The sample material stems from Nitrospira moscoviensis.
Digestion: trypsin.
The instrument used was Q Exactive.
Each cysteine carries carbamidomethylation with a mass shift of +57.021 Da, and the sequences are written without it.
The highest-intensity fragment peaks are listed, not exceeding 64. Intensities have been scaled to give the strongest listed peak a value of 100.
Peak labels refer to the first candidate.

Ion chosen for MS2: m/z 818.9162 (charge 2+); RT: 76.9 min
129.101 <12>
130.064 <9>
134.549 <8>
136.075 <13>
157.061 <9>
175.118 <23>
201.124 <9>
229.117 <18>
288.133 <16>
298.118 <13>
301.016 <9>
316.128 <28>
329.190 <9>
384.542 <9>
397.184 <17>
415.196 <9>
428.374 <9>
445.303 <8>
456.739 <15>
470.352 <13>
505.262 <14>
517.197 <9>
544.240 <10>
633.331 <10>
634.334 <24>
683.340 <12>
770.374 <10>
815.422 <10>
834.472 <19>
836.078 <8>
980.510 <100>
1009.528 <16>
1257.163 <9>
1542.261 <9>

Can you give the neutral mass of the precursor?
1635.818 Da = 2 × (m/z − 1.00728).

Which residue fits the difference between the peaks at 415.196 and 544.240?
The distance between the peaks is 129.044, which fits the residue mass of glutamate (E), 129.043.

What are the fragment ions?
175.118 = y1+; 201.124 = int. LS; 229.117 = int. VE; 288.133 = a2+; 298.118 = b2-H2O+; 316.128 = b2+; 329.190 = y3+; 397.184 = b3-H2O+; 415.196 = b3+; 544.240 = b4+; 683.340 = y6+; 770.374 = y7+; 980.510 = y9+

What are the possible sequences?
EWVEIPLSPEQPGR
ID confidence: 99%
Could also be: none found

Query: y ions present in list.
y1, y3, y6, y7 and y9.

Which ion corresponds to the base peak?
You are looking at y9+ at m/z 980.510, which corresponds to the last 9 residues (PLSPEQPGR), charge 1+.

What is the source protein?
Uncharacterized protein (NITMOv2_1697, A0A0K2GBY0), residues 30 to 43.

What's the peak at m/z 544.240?
Ion: b4+. m/z: 544.240. Corresponds to the first 4 residues (EWVE), charge 1+.